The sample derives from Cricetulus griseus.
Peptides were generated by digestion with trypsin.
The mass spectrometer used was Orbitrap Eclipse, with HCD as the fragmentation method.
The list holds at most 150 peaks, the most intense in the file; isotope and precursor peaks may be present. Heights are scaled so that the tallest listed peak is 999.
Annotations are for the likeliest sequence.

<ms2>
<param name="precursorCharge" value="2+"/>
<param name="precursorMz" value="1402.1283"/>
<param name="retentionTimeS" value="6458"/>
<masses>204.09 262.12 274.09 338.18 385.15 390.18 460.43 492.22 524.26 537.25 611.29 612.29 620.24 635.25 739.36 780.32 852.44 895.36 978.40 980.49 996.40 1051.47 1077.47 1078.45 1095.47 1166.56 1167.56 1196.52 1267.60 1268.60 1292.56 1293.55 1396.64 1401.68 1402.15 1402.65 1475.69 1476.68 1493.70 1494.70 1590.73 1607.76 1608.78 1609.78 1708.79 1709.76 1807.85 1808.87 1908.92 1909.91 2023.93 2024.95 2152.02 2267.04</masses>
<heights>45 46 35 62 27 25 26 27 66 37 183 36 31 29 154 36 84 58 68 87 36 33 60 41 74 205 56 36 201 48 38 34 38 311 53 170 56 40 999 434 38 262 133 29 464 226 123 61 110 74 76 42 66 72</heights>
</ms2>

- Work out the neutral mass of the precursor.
  Neutral mass = 2 × (m/z − 1.00728) = 2802.242 Da.

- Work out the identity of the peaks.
  262.12: internal-FN, 338.18: y(2)+, 390.18: b(4)+, 524.26: y(3)+, 537.25: b(5)+, 611.29: y(4)+, 612.29: y(4)+ M+1, 635.25: b(6)-NH3+, 739.36: y(5)+, 780.32: b(7)+, 852.44: y(6)+, 895.36: b(8)+, 978.40: b(9)-H2O+, 980.49: y(7)+, 996.40: b(9)+, 1077.47: b(10)-H2O+, 1078.45: b(10)-NH3+, 1095.47: b(10)+, 1166.56: y(9)+, 1167.56: y(9)+ M+1, 1196.52: b(11)+, 1267.60: y(10)+, 1268.60: y(10)+ M+1, 1292.56: b(12)-H2O+, 1293.55: b(12)-NH3+, 1396.64: y(11)+, 1475.69: y(12)-H2O+, 1476.68: y(12)-H2O+ M+1, 1493.70: y(12)+, 1494.70: y(12)+ M+1, 1590.73: y(13)-NH3+, 1607.76: y(13)+, 1708.79: y(14)+, 1807.85: y(15)+, 1808.87: y(15)+ M+1, 1908.92: y(16)+, 1909.91: y(16)+ M+1, 2023.93: y(17)+, 2152.02: y(18)+, 2267.04: y(19)+

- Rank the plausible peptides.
  GAFNFDQDTVTNPETGEQIQSWYR
Confidence in the match: 99%
Also possible: nothing close

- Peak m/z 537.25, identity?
  m/z 537.25 represents b(5)+, namely the first 5 residues (GAFNF), charge 1+.

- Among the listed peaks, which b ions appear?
  b4, b5, b7, b8, b9, b10 and b11.